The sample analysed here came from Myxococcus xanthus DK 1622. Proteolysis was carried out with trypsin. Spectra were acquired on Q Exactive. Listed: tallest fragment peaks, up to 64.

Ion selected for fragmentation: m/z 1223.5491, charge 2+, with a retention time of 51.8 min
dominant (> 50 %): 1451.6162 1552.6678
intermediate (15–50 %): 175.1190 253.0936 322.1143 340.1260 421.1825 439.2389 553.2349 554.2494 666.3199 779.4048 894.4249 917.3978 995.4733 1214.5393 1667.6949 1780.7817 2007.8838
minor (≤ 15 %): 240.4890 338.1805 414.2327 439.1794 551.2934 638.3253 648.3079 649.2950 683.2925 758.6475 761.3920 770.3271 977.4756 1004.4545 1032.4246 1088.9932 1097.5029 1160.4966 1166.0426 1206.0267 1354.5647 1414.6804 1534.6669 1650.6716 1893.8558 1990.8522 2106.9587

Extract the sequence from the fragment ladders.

The precursor's neutral mass is 2445.084 Da, given m/z 1223.5491 and charge 2+.

y ladder, read from the C-terminal end, beginning with water plus a proton (19.018):
y1 175.1190: +156.1012 = R
y2 338.1805: +163.0615 = Y
y4 554.2494: +216.0689 = tentatively D + T, or E + S, order unknown
y5 683.2925: +129.0431 = E
y6 770.3271: +87.0346 = S
y7 917.3978: +147.0707 = F
y8 1032.4246: +115.0268 = D
y9 1160.4966: +128.0720 = Q
y11 1354.5647: +194.0681 = tentatively G + H, order unknown
y12 1451.6162: +97.0515 = P
y13 1552.6678: +101.0516 = T
y14 1667.6949: +115.0271 = D
y15 1780.7817: +113.0868 = L/I
y16 1893.8558: +113.0741 = L/I
y18 2106.9587: +213.1029 = tentatively G + R, or N + V, order unknown
Mass difference, last y ion to MH+: 339.13 = an unread stretch

For the b series, read from the N-terminus and start from a proton (1.007):
b2 253.0936: +252.0863 = tentatively D + H, order unknown
b3 340.1260: +87.0324 = S
b5 553.2349: +213.1089 = tentatively G + R, or N + V, order unknown
b6 666.3199: +113.0850 = L/I
b7 779.4048: +113.0849 = L/I
b8 894.4249: +115.0201 = D
b9 995.4733: +101.0484 = T
b? 1414.6804: +419.2071 = an unread stretch
b? 2007.8838: +593.2034 = an unread stretch
Difference between MH+ less water and the last b ion: 420.20 = an unread stretch

From b 2007.8838, y 554.2494 and the neutral mass: 115.04 = D
From b 2007.8838, y 338.1805 and the neutral mass: 101.03 = T

Result: <252.0863>S<213.1089>LLDTP<194.0681>QDFSEDTYR, incomplete where a mass is shown. Leu and Ile weigh the same, so both are written L.

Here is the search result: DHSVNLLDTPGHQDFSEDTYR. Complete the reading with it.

The gap of 252.0863 is DH, calculated 252.086.
The gap of 213.1089 is VN, calculated 213.111.
The gap of 194.0681 is GH, calculated 194.080.
Its calculated mass is 2445.083 Da, and the precursor gives 2445.084.

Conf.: firm
Fragment ions: 175.1190 is y1, 338.1805 is y2, 554.2494 is y4, 683.2925 is y5, 770.3271 is y6, 917.3978 is y7, 1032.4246 is y8, 1160.4966 is y9, 1354.5647 is y11, 1451.6162 is y12, 1552.6678 is y13, 1667.6949 is y14, 1780.7817 is y15, 1893.8558 is y16, 2106.9587 is y18, 1097.5029 is y19^2, 1166.0426 is y20^2, 253.0936 is b2, 340.1260 is b3, 553.2349 is b5, 666.3199 is b6, 779.4048 is b7, 894.4249 is b8, 995.4733 is b9, 1414.6804 is b13, 2007.8838 is b18, 1004.4545 is b18^2, 1534.6669 is y13-H2O, 1650.6716 is y14-NH3, 1088.9932 is y19-NH3^2, 322.1143 is b3-H2O, 421.1825 is b4-H2O, 648.3079 is b6-H2O, 649.2950 is b6-NH3, 761.3920 is b7-H2O, 977.4756 is b9-H2O, 1990.8522 is b18-NH3, 638.3253 is a6, 1214.5393 is prec-H2O^2, 414.2327 is int. SVNL